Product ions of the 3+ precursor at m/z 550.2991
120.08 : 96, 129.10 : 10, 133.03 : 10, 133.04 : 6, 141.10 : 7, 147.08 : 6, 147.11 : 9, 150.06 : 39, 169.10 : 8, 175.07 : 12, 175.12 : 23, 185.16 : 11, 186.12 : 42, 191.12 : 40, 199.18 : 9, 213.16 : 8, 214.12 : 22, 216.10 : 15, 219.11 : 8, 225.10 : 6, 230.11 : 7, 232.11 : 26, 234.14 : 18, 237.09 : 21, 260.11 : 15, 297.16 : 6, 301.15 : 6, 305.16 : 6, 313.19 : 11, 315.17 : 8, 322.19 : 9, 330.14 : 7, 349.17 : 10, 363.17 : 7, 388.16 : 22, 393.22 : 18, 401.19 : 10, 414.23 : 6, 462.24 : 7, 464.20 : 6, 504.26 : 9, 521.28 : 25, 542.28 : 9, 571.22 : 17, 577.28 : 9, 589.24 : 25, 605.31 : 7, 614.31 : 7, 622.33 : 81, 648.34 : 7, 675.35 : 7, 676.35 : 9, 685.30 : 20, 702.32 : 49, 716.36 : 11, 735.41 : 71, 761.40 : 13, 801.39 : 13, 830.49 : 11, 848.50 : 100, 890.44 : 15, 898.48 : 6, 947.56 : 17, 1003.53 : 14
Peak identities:
848.50: y7
120.08: Imm-F
622.33: y5
735.41: y6
702.32: b6
191.12: int(AF-CO)
232.11: a2
589.24: b5
521.28: y4
175.12: y1
388.16: b3
685.30: b6-NH3
393.22: y3
571.22: b5-H2O
947.56: y8
216.10: int(QS)
260.11: b2
801.39: b7
185.16: int(IV-CO)
830.49: y7-H2O
322.19: y2
504.26: y4-NH3
219.11: int(AF)
213.16: int(IV)
315.17: int(VQS)
605.31: y5-NH3
330.14: int(QSN)
230.11: int(TQ)
301.15: int(TQA)
414.23: int(SNIV)
305.16: y2-NH3
133.04: a1
297.16: int(VQS-H2O)
Peptide call: C(+57.02)VQSNIVLLTQAFR
Confidence: 0.99
Next best: n/a
Precursor error: -0.7 ppm | Intensity explained: 68% | Cleavages seen: 11 of 13 | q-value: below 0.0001 | Protein match: Glutaminase kidney isoform, mitochondrial (Gls, D3Z7P3) | Species: Mus musculus | Residues the ladder does not order: C1-V2, S4-N5

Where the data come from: The sample derives from Mus musculus. The sample: genotype: wild type. enzyme=trypsin. Fragmentation was carried out by HCD, with Q Exactive Plus as the instrument.